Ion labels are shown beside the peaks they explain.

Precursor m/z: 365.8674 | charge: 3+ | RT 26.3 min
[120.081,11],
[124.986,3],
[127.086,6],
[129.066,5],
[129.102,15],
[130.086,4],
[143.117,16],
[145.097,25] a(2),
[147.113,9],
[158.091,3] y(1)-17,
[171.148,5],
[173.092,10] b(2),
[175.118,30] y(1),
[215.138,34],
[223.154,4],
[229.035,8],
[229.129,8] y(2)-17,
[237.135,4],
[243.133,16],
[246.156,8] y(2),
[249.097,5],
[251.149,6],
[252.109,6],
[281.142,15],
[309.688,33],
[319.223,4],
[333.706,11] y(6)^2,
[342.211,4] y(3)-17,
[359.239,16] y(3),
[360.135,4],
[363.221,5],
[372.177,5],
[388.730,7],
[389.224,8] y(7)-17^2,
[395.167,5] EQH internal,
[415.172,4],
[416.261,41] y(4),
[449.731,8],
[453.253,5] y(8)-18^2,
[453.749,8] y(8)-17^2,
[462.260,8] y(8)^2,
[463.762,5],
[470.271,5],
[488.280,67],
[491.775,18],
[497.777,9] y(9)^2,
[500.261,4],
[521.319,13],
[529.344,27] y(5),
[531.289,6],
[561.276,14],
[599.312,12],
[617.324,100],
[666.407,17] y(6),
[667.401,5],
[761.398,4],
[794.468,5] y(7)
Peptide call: TAEQHLGLAR (near certain)
Formula: C46H78N16O15
Calculated mass: 1094.5833 Da
Error: -2.6 ppm
Matched intensity: 34%
Bond coverage: 9 of 9
From protein: Spectrin beta chain, non-erythrocytic 4 (SPTBN4, Q9H254)
Position in protein: 247-256
Order not fixed by the main ion series: none

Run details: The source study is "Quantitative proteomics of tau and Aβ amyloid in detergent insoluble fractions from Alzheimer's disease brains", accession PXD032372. The sample under study is from Homo sapiens. Recorded for this sample: material: frontal cortex; clinical group: Alzheimer's disease. Protease: trypsin. Instrument: Orbitrap Eclipse; fragmentation: HCD.